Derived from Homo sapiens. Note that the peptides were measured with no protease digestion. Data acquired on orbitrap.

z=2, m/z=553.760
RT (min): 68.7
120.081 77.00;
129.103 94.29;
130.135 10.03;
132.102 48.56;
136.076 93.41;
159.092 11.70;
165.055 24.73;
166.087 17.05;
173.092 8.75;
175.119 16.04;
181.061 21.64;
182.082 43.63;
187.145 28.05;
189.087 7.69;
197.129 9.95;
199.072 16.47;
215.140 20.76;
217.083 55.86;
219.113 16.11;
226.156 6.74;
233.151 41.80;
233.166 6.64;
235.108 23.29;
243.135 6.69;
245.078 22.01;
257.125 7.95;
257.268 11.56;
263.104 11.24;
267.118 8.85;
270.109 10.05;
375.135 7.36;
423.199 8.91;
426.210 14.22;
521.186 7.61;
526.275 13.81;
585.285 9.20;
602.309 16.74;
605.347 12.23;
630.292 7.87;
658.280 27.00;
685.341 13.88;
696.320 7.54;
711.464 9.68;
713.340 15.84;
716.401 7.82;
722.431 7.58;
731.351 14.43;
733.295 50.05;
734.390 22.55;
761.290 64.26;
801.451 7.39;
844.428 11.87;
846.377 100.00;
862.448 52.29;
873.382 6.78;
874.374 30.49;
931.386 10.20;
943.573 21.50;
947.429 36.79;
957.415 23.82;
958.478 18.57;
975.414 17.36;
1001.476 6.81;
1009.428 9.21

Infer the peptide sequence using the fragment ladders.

The 2+ precursor ion, m/z 553.760, has neutral mass 1105.505 Da.

Here is the y series, read from the C-terminus and starting from water plus a proton (19.018):
y1 132.102: +113.084 = L/I
y2 233.151: +101.049 = T
y? 605.347: +372.196 = a stretch that the mass alone does not identify
y? 734.390: +129.043 = E
y? 862.448: +128.058 = Q
Subtract the last y ion from the whole peptide (MH+): 244.06 = tentatively D + E, order unknown

b series read N-terminus first; origin at a proton (1.007):
b2 245.078: +244.071 = tentatively D + E, or M(+15.99) + P, order unknown
b? 658.280: +413.202 = a stretch that the mass alone does not identify
b? 761.290: +103.010 = C
b? 874.374: +113.084 = L/I
b? 975.414: +101.040 = T
Going from the last b ion to the whole peptide (MH+ minus water): 113.09 = L/I

b 658.280 plus y 605.347 differs from the neutral mass plus two protons by 156.11 = R

Sequence with mass gaps: <gap 244.071>QERCLTL. Mass does not tell L from I, so L stands for either.

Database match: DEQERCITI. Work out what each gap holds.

- DE: calculated 244.070, observed 244.071
Its calculated mass is 1105.507 Da, and the precursor gives 1105.505.

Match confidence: secure, 99%
Assignments: a7 = 846.38; b6 = 761.29; a2 = 217.08; y7 = 862.45; a6 = 733.30; y1 = 132.10; y2 = 233.15; a8 = 947.43; b7 = 874.37; b5 = 658.28; b8-H2O = 957.42; y6 = 734.39; b2 = 245.08; y2-H2O = 215.14; b8 = 975.41; y5 = 605.35